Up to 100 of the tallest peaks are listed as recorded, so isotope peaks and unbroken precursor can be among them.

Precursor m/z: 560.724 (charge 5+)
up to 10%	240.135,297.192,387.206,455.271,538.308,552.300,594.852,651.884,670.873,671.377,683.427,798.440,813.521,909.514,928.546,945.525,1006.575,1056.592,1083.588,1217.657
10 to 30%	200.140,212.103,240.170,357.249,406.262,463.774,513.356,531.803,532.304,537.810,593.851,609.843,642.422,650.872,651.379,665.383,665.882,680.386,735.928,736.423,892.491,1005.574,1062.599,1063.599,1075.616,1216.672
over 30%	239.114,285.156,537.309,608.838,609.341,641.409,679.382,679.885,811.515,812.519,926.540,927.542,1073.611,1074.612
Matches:
1. THKPLSVELGPGILGNIFDGIQRPLK - 99%
Mods: none; Chemical formula: C128H211N35O35; Explained intensity: 92%; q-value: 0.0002; Protein: V-type proton ATPase catalytic subunit A (VHA-A, O23654); Location: 85-110; Organism: Arabidopsis thaliana; Neutral mass: 2798.584 Da
Annotated peaks:
212.103 int GPG
239.114 b2+
285.156 int LGN
357.249 y3+
406.262 y7++
455.271 int GIQR
463.774 y8++
513.356 y4+
531.803 b10++
532.304 b10++ isotope
537.309 y9++
537.810 y9++ isotope
538.308 y9++ 2nd isotope
593.851 y10++
608.838 b12++
609.341 b12++ isotope
609.843 b12++ 2nd isotope
641.409 y5+
650.872 y11++
651.379 y11++ isotope
651.884 y11++ 2nd isotope
665.383 b13++
665.882 b13++ isotope
670.873 y12-NH3++
671.377 y12-NH3++ isotope
679.382 y12++
679.885 y12++ isotope
680.386 y12++ 2nd isotope
735.928 y13++
736.423 y13++ isotope
811.515 y7+
812.519 y7+ isotope
813.521 y7+ 2nd isotope
892.491 b8+
909.514 y8-NH3+
926.540 y8+
927.542 y8+ isotope
928.546 y8+ 2nd isotope
1005.574 b9+
1006.575 b9+ isotope
1056.592 y9-NH3+
1062.599 b10+
1063.599 b10+ isotope
1073.611 y9+
1074.612 y9+ isotope
1075.616 y9+ 2nd isotope
1216.672 b12+

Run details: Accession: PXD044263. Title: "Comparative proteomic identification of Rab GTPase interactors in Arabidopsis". Sample species: Arabidopsis thaliana. The sample: strain: Col-0; material: roots; treatment: naphthyl acetic acid; dose: 5 µM; time: 3 days after treatment (17 days growth); medium: 0.3x Murashige and Skoog, 1% sucrose, liquid; extract: anti-GFP co-immunoprecipitation of crosslinked microsomes. Cleaved with trypsin. The instrument used was Q Exactive.